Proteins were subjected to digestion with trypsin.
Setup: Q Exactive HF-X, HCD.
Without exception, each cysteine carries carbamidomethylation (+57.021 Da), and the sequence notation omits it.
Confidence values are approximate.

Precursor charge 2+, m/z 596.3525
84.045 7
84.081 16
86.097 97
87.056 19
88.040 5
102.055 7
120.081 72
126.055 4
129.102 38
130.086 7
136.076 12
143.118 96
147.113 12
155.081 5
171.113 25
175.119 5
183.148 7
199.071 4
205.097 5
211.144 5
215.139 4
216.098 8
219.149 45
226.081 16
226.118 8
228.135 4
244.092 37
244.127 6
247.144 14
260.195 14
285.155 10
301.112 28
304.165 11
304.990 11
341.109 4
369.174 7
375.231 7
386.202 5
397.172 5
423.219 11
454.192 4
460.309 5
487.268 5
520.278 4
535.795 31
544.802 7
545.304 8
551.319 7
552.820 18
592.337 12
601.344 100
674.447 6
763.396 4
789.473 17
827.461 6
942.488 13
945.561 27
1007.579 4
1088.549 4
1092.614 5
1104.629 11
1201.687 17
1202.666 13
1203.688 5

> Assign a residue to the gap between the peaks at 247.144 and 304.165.
A residue mass of 57.021, that of glycine (G), matches the observed gap of 57.021.

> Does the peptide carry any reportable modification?
No, there is none to report.

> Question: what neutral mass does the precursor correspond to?
Applying (m/z − 1.00728) × 2 yields 1190.690 Da.

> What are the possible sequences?
VFGVDLTTLVK
Reliability: 0.98

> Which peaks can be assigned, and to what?
imm K-NH3: 84.081
imm L/I: 86.097
imm D: 88.040
imm F: 120.081
y1-H2O: 129.102
y1-NH3: 130.086
y1: 147.113
a2: 219.149
b2: 247.144
b3: 304.165
y4: 460.309
y6: 674.447
y7: 789.473
y9: 945.561

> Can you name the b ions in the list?
b2 and b3.

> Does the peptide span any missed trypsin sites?
No missed cleavages.

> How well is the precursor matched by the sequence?
A theoretical m/z of 596.3528 puts the error at -0.5 ppm.

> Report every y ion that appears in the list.
y1, y4, y6, y7 and y9.